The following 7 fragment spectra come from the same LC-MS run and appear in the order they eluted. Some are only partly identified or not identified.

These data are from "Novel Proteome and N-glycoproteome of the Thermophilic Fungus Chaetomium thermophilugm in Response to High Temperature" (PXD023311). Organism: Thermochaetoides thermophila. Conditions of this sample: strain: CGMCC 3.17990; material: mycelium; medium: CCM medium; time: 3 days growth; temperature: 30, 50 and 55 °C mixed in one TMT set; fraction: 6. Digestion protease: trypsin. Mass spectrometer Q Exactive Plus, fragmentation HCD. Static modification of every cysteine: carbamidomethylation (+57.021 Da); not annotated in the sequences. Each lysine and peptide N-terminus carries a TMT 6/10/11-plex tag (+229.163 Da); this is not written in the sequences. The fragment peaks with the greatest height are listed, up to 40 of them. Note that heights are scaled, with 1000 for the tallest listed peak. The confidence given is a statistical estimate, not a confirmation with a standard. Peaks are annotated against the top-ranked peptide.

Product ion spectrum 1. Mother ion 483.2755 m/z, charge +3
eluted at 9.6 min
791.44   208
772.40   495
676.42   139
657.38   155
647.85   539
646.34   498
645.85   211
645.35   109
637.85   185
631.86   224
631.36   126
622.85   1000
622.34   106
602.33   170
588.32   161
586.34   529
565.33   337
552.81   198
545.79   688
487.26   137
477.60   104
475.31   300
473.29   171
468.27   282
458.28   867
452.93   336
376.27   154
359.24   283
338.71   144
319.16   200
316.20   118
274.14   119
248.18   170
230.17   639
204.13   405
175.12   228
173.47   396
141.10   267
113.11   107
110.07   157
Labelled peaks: nothing assigned
Candidates, best first: unidentified

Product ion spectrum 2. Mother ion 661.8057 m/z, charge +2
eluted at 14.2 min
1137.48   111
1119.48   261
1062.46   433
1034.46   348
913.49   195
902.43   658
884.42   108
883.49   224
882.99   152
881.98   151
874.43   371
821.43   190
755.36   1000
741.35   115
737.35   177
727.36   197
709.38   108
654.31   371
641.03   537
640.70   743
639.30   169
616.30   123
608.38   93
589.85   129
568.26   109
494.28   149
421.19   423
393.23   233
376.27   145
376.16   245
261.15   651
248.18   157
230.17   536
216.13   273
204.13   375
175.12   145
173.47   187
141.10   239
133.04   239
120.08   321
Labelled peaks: nothing assigned
Candidates, best first: unidentified

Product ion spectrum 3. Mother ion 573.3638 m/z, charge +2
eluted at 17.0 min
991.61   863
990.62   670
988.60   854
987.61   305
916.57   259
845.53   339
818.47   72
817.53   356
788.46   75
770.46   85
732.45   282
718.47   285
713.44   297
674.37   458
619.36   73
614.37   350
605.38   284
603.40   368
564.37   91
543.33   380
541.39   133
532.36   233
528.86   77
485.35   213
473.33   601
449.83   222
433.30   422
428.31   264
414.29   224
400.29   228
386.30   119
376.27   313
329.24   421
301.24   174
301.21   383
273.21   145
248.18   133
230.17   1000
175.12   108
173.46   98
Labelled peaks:
230.17	intact tag
433.30	y2
301.21	b1
543.33	b3
603.40	y4
614.37	b4
845.53	y6
376.27	y1
713.44	b5
732.45	y5
532.36	y3
414.29	b2
273.21	a1
386.30	a2
770.46	b6
Candidates, best first:
1) ALEAVGK	0.90
Further peaks fit a co-eluting peptide: VVIGTAK, charge 2, m/z 573.39; its peaks: b2 428.31, b3 541.39, y4 605.38, y5 718.47, y6 817.53

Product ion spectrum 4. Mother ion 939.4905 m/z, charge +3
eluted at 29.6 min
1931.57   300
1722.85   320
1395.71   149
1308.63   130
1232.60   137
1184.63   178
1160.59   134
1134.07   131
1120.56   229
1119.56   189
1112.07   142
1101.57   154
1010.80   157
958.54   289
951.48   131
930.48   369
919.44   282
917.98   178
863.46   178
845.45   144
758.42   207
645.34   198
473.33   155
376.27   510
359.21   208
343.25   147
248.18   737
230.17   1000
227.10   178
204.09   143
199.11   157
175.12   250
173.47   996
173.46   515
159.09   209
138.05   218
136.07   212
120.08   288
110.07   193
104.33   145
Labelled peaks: nothing assigned
Candidates, best first: unidentified

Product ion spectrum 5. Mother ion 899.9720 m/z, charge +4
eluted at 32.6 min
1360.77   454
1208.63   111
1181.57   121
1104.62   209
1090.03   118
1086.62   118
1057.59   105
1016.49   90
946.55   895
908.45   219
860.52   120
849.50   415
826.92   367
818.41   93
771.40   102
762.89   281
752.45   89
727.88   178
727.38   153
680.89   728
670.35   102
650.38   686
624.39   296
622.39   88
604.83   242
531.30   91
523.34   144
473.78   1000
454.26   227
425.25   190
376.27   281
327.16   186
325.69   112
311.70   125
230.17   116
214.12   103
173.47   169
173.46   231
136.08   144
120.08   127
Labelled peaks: nothing assigned
Candidates, best first: not identified

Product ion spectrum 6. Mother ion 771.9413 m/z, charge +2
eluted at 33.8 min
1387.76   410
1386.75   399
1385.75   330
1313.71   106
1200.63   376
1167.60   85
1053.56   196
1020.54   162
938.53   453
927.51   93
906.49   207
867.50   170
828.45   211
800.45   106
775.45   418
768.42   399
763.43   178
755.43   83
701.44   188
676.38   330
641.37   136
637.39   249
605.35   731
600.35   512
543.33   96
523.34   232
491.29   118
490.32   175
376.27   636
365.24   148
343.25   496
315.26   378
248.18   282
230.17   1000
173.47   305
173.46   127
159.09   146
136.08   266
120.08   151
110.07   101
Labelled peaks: nothing assigned
Candidates, best first: none found

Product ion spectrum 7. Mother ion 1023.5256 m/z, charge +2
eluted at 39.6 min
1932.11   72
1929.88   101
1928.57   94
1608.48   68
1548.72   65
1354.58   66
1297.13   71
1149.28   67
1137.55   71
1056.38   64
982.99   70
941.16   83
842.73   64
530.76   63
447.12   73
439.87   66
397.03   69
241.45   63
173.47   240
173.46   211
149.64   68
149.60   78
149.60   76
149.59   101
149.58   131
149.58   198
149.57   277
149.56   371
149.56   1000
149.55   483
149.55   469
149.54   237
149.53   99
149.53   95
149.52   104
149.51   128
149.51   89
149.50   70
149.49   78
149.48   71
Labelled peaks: nothing assigned
Candidates, best first: not identified